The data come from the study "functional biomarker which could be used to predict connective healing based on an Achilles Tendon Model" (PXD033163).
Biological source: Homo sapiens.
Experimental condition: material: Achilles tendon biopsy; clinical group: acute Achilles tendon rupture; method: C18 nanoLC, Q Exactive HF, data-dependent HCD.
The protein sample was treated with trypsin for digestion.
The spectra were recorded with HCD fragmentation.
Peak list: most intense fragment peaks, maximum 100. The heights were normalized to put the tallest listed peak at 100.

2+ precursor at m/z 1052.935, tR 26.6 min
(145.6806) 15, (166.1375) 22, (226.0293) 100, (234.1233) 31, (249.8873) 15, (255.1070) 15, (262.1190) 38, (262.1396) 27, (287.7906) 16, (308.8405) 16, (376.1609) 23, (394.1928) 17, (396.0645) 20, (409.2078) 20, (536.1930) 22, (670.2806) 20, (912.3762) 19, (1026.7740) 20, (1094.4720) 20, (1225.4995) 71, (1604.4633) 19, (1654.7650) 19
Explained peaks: 262.14 = y2; 409.21 = y3; 670.28 = y5; 1225.50 = y10; 262.12 = b2; 376.16 = b3; 536.19 = b4; 234.12 = a2
Call: [+57.0215]-GFNC[+57.0215]ESKPEAEETC[+57.0215]FDK
Estimated confidence: low